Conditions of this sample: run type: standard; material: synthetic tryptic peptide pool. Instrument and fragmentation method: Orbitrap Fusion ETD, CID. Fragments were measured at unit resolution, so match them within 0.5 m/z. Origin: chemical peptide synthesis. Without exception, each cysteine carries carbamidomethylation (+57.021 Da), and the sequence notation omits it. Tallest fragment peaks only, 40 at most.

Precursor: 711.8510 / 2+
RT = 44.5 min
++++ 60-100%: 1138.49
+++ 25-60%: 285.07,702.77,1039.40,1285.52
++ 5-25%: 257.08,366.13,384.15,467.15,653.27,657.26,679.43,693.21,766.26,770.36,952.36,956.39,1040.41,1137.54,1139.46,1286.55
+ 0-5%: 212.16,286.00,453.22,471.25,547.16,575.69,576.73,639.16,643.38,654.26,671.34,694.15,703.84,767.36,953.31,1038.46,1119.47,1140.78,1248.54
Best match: HFVSWLWYER
Confidence: 99%
Mods: none
Chemical formula: C71H91N17O15
Mass error: -0.4 ppm
Bond coverage: 9 of 9
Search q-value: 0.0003
Ion assignments:
ion	m/z
y8	1138.49
y7	1039.40
b2	285.07
precursor-H2O^2+	702.77
y9	1285.52
b3-H2O	366.13
y8 isotope	1139.46
y5	766.26
y4	653.27
y6	952.36
y7 isotope	1040.41
b6	770.36
a2	257.08
y3	467.15
b3	384.15
y9 isotope	1286.55
b7	956.39
b5	657.26
b9	1248.54
b4	471.25
b8	1119.47
y5 isotope	767.36
b5-H2O	639.16
y4 isotope	654.26
b4-H2O	453.22
y9^2+	643.38
y6 isotope	953.31